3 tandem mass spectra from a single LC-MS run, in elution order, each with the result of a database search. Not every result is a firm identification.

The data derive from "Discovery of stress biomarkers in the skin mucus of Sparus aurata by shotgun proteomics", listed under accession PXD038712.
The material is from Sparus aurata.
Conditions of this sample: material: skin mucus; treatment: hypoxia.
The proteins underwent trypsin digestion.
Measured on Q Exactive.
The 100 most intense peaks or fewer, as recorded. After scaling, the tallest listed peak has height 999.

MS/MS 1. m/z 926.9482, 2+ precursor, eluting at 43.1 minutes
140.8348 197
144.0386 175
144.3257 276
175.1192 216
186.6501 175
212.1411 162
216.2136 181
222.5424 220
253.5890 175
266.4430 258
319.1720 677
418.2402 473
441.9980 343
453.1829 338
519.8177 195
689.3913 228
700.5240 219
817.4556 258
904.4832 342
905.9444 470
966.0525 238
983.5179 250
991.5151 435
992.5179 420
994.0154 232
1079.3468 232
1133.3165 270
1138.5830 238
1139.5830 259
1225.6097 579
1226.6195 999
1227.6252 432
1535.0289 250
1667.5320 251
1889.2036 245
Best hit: AGGGGGGGRSFSSQSAIVGSR isolated at M+1
Match confidence: 90%
Lower-ranked matches: nothing close
Explained intensity: 54%
Cleavages seen: 9 of 20
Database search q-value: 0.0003
Precursor neutral mass: 1851.882 Da (M+1 peak)
Labelled peaks: y1 (175.1192), y3 (319.1720), y4 (418.2402), y7 (689.3913), y8 (817.4556), y9 (904.4832), y10 (991.5151), y11 (1138.5830), y12 (1225.6097), b8-18 (453.1829), y10 iso1 (992.5179), y11 iso1 (1139.5830), y12 iso1 (1226.6195), y12 iso2 (1227.6252)

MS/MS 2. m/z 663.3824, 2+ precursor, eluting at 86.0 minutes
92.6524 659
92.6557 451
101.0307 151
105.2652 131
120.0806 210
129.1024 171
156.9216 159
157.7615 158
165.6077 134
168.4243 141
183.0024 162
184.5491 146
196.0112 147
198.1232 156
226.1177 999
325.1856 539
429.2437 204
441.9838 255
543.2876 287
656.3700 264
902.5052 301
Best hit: PQVVFVLGGPGAGK
Match confidence: 90%
Lower-ranked matches: nothing close
Mass error: -0.1 ppm
Explained intensity: 54%
Cleavages seen: 6 of 13
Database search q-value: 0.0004
Precursor neutral mass: 1324.750 Da
Labelled peaks: y5 (429.2437), y7 (543.2876), y8 (656.3700), y10 (902.5052), b2 (226.1177), b3 (325.1856), y1-18 (129.1024), a2 (198.1232), immonium F (120.0806)

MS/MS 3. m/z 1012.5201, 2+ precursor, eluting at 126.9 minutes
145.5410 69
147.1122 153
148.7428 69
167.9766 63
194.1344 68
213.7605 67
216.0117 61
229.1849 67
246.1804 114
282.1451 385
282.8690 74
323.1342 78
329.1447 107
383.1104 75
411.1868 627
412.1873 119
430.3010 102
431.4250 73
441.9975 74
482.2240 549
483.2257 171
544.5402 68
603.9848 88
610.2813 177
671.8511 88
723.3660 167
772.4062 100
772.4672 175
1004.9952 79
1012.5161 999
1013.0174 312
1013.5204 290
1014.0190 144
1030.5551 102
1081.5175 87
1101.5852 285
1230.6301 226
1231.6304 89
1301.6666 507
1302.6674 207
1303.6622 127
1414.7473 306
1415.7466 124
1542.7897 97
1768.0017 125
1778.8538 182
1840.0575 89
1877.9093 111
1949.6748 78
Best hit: AN[-17.0265]LEAQIAEAEERGELAVK
Match confidence: 70%
Lower-ranked matches: nothing close
Precursor neutral mass: 2023.026 Da
Labelled peaks: y1 (147.1122), y2 (246.1804), y4 (430.3010), y7 (772.4672), y9 (1030.5551), y10 (1101.5852), y11 (1230.6301), y12 (1301.6666), y13 (1414.7473), b3 (282.1451), b4 (411.1868), b5 (482.2240), b6 (610.2813), b7 (723.3660), b17 (1778.8538), b18 (1877.9093), precursor^2+ (1012.5161), internal EAQ (329.1447), b4 iso1 (412.1873), b5 iso1 (483.2257), precursor^2+ iso1 (1013.0174), precursor^2+ iso2 (1013.5204), precursor^2+ iso3 (1014.0190), y11 iso1 (1231.6304), y12 iso1 (1302.6674), y12 iso2 (1303.6622), y13 iso1 (1415.7466)